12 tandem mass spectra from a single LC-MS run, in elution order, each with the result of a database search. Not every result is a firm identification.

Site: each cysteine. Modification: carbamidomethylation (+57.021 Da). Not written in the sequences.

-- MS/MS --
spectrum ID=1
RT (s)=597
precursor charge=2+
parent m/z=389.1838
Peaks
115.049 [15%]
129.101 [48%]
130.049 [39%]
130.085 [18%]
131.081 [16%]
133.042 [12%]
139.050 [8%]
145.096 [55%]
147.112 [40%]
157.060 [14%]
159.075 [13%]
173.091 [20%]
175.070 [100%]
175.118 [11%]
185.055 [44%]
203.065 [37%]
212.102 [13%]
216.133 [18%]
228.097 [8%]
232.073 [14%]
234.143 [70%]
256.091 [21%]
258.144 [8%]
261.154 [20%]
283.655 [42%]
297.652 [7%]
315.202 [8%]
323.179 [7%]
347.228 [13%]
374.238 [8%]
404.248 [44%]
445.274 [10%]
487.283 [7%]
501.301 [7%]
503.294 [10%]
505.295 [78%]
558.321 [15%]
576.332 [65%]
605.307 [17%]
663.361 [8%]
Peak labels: -
Ranked matches: unknown

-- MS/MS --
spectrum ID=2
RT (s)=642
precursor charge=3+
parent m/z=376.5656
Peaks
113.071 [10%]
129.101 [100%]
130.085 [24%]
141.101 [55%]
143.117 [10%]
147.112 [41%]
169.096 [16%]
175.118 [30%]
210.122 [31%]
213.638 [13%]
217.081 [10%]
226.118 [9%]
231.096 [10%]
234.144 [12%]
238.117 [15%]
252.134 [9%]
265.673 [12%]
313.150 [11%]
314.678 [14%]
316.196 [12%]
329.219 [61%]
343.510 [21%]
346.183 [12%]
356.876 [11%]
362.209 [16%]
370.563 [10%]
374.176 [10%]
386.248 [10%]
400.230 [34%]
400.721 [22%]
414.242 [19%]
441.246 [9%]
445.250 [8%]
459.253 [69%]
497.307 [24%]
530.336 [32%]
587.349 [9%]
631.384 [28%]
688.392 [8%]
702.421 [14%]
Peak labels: -
Ranked matches: not identified

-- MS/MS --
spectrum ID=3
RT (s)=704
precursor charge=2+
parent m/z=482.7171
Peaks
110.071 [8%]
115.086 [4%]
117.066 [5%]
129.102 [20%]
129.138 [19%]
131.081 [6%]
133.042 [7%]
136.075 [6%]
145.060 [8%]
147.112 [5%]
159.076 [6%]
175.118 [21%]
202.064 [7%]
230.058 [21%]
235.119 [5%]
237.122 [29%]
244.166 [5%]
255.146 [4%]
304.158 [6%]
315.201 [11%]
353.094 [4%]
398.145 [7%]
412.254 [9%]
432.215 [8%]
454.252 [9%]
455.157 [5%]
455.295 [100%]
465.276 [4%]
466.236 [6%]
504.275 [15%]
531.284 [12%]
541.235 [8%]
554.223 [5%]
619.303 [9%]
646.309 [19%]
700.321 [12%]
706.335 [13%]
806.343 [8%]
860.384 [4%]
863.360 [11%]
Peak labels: 175.118 is y1 +R; 304.158 is y2 +E; 504.275 is y4 +SI; 619.303 is y5 +D; 706.335 is y6 +S; 145.060 is b2 +SG; 860.384 is y8-NH3; 117.066 is a2
Ranked matches:
1) SGNSDSIER, 99%

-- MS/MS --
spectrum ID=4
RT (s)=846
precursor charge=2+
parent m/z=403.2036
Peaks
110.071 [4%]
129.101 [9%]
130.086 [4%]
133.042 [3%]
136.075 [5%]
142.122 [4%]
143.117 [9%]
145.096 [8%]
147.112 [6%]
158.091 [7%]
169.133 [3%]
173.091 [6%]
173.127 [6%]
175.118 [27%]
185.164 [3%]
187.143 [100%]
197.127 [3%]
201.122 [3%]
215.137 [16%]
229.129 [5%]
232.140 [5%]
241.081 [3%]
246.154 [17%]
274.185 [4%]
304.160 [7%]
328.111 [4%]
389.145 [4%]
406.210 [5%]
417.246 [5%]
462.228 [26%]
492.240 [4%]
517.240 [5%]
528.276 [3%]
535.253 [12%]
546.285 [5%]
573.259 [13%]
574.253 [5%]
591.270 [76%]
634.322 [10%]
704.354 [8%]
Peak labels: 175.118 is y1 +R; 246.154 is y2 +A; 462.228 is y4 +SE; 591.270 is y5 +E; 704.354 is y6 +L; 215.137 is b2 +TL; 158.091 is y1-NH3; 229.129 is y2-NH3; 573.259 is y5-H2O; 197.127 is b2-H2O; 187.143 is a2
Ranked matches:
1) TLESEAR, 85%
2) another sequence or form, 15%

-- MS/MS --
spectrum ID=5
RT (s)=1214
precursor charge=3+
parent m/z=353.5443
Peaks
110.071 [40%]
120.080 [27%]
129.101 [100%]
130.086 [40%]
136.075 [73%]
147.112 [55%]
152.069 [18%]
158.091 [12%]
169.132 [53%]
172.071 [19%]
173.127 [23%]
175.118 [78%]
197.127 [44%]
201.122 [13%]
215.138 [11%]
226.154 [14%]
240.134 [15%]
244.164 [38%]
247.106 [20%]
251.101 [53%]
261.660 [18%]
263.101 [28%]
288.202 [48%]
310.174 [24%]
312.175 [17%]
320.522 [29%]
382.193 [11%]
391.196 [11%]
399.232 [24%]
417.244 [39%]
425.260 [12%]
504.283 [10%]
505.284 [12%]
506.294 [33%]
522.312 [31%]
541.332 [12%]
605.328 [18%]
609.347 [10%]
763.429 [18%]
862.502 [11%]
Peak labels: 147.112 is y1 +K; 310.174 is y2 +Y; 506.294 is y4 +PV; 763.429 is y6 +EK; 862.502 is y7 +V; 320.522 is y8(3+) +P; 197.127 is b2 +VP; 129.101 is y1-H2O; 130.086 is y1-NH3; 169.132 is a2; 136.075 is Y immonium
Ranked matches:
1) VPVEKPVYK, 99%

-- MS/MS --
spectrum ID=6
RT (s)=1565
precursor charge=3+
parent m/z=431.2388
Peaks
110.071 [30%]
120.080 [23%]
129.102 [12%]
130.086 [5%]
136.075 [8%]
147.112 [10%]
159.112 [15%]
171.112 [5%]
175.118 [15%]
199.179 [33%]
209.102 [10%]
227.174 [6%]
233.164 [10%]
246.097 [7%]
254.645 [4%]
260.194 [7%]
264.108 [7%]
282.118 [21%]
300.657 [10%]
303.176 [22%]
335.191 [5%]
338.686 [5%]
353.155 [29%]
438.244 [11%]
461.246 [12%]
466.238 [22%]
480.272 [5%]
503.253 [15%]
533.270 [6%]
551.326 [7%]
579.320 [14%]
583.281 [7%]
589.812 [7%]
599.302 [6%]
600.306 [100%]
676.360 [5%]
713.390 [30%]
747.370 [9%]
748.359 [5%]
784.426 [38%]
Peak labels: 175.118 is y1 +R; 303.176 is y2 +Q; 503.253 is y4 +AE; 600.306 is y5 +P; 300.657 is y5(2+); 713.390 is y6 +L; 784.426 is y7 +A; 461.246 is y8(2+) +H; 533.270 is y10(2+) +GS; 589.812 is y11(2+) +L; 227.174 is b2 +LL; 254.645 is b5(2+) +GSH; 579.320 is b6 +A; 583.281 is y5-NH3; 199.179 is a2; 551.326 is a6; 171.112 is internal-LG; 209.102 is internal-HA; 264.108 is internal-GSH-H2O; 282.118 is internal-GSH; 353.155 is internal-GSHA; 110.071 is H immonium
Ranked matches:
1) LLGSHALPAEQR, 99%

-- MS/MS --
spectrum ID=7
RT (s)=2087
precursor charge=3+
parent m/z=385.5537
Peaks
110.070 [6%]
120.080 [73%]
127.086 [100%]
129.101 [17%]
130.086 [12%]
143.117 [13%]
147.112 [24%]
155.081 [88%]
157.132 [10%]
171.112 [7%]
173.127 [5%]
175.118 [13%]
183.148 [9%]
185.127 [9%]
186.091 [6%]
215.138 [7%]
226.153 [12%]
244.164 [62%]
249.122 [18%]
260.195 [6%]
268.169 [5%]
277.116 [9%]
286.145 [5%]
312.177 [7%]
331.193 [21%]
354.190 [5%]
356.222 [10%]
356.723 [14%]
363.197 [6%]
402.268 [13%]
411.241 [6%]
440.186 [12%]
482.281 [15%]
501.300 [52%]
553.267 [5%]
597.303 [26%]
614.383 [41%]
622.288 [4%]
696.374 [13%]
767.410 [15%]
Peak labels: -
Ranked matches: no peptide assigned

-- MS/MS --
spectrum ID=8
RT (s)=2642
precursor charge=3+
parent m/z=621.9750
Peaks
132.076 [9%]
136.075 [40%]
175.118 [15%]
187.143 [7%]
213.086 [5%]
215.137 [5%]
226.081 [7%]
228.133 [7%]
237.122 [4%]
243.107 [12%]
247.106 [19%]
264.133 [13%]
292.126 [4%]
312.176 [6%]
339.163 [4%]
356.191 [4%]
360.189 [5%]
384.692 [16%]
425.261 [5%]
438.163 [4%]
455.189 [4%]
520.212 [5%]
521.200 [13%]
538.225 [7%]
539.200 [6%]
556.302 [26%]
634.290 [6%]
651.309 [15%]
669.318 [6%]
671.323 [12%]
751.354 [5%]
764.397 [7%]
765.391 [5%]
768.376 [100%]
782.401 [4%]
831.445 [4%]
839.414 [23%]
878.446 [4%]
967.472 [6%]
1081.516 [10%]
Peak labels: -
Ranked matches: unassigned

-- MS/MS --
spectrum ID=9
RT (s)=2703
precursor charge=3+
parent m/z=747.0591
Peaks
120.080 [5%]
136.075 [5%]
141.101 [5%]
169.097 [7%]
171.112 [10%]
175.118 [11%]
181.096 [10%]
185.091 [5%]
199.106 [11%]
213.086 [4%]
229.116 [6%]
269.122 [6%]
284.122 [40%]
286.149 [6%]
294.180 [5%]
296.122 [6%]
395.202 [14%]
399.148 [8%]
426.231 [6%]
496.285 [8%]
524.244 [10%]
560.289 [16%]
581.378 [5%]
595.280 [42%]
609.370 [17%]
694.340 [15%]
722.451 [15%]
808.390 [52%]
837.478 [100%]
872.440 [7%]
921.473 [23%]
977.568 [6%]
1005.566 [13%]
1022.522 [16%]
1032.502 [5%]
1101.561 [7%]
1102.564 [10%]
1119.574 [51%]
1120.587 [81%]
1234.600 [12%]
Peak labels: 175.118 is y1 +R; 395.202 is y3 +GY; 524.244 is y4 +E; 595.280 is y5 +A; 808.390 is y7 +NV; 921.473 is y8 +L; 1022.522 is y9 +T; 1119.574 is y10 +P; 560.289 is y10(2+); 1234.600 is y11 +D; 872.440 is y16(2+); 286.149 is b2 +ER; 496.285 is b4 +PI; 609.370 is b5 +I; 722.451 is b6 +L; 837.478 is b7 +D; 1005.566 is b9 +PA; 1120.587 is b10 +D; 1101.561 is y10-H2O; 269.122 is b2-NH3; 581.378 is a5; 977.568 is a9; 141.101 is internal-PA-CO; 169.097 is internal-PA; 171.112 is internal-VA; 181.096 is internal-PT-H2O; 185.091 is internal-DP-CO; 199.106 is internal-PT; 213.086 is internal-DP; 229.116 is internal-LD; 284.122 is internal-DPA; 399.148 is internal-DPAD; 426.231 is internal-PTLN; 136.075 is Y immonium
Ranked matches:
1) ERPIILDPADPTLNVAEGYR, 99%

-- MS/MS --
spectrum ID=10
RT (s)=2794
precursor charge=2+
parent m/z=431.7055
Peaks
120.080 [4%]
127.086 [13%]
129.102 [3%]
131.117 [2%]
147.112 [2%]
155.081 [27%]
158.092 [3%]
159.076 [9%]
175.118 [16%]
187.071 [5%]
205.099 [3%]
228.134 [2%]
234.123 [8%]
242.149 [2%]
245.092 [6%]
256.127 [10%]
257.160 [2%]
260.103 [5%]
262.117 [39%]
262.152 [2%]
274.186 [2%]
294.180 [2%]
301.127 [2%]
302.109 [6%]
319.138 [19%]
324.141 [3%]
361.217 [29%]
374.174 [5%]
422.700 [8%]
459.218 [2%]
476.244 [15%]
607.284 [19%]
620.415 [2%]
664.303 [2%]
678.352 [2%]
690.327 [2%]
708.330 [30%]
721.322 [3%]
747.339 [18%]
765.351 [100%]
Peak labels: -
Ranked matches: unidentified

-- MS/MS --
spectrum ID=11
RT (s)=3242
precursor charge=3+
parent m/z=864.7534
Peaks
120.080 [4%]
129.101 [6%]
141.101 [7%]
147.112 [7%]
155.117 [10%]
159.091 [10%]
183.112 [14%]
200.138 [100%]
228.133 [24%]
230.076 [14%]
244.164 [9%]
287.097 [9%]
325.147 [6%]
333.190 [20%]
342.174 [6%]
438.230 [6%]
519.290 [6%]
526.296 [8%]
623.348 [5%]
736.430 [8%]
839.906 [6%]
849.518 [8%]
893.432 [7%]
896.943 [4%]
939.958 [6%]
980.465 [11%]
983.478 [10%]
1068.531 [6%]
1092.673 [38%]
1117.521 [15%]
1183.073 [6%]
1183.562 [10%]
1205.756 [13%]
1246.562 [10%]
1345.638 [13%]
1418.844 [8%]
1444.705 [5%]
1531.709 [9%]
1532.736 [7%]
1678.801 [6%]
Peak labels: 147.112 is y1 +K; 333.190 is y2 +W; 519.290 is y4 +SV; 893.432 is y8; 980.465 is y9 +S; 1117.521 is y10 +H; 1246.562 is y11 +E; 1345.638 is y12 +V; 1444.705 is y13 +V; 1678.801 is y15 +FS; 839.906 is y15(2+); 939.958 is y17(2+) +SL; 983.478 is y18(2+) +S; 1068.531 is y20(2+) +GL; 1183.073 is y22(2+) +ND; 228.133 is b2 +NI; 342.174 is b3 +N; 129.101 is y1-H2O; 325.147 is b3-NH3; 200.138 is a2; 230.076 is internal-ND; 287.097 is internal-NDG; 120.080 is F immonium; 159.091 is W immonium
Ranked matches:
1) NINDGLSSLFSVVEHSGSTESVWK, 99%

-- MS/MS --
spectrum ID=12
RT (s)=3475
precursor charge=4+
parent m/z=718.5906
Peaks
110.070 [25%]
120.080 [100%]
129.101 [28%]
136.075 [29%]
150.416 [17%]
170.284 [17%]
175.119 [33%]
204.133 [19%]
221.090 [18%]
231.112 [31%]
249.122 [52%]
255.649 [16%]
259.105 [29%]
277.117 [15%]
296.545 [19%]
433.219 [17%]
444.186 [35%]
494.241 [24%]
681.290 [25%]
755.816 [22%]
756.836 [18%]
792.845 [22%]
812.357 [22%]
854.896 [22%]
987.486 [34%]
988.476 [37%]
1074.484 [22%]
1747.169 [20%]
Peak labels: -
Ranked matches: none found

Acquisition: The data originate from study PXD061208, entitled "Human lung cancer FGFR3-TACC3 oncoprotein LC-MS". The sample was obtained from Homo sapiens. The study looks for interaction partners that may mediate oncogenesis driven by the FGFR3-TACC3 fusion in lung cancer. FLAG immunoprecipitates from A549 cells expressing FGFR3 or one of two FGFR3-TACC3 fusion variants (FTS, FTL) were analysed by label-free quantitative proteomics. Recorded for this sample: strain: A549; material: cell lysate immunoprecipitate; extract: anti-FLAG immunoprecipitation. The peptides result from digestion with trypsin. Fragmentation by HCD; spectra measured on Orbitrap Exploris 480.